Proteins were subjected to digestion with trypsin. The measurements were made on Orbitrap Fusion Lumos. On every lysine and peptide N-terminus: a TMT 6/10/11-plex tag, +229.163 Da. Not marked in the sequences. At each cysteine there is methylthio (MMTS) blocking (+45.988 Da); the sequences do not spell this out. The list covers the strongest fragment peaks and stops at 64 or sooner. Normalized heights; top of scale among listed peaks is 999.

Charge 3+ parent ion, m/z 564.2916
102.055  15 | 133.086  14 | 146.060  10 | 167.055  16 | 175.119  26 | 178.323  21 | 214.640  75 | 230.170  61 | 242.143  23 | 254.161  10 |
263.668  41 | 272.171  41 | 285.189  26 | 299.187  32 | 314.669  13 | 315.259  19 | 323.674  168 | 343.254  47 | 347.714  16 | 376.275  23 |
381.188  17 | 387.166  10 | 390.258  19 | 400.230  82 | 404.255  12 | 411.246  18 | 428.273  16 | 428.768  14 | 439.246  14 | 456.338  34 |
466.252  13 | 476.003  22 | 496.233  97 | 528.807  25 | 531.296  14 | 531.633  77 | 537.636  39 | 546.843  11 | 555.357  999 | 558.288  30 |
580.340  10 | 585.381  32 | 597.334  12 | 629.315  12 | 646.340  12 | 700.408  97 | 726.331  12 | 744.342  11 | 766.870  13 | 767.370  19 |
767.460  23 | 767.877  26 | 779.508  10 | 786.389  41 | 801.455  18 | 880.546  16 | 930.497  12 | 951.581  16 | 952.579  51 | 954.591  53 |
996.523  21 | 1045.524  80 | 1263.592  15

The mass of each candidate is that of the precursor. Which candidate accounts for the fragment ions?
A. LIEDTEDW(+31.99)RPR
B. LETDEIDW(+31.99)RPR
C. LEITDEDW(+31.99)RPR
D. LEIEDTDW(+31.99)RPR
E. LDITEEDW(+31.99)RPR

Answer: A, LIEDTEDW(+31.99)RPR. The b and y ion matches total 16 for A, 11 for B, 13 for C, 12 for D and 12 for E.

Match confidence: strong
Peak labels: 102.055 [imm(E)]; 175.119 [y1]; 214.640 [y3²⁺]; 230.170 [whole tag]; 254.161 [y2-H2O]; 272.171 [y2]; 315.259 [a1]; 323.674 [y4²⁺]; 343.254 [b1]; 381.188 [y5²⁺]; 411.246 [y3-NH3]; 428.273 [y3]; 456.338 [b2]; 496.233 [y7²⁺]; 558.288 [prec-H2O³⁺]; 585.381 [b3]; 629.315 [y4-NH3]; 646.340 [y4]; 700.408 [b4]; 744.342 [y5-NH3]; 801.455 [b5]; 930.497 [b6]; 1045.524 [b7]; 1263.592 [b8]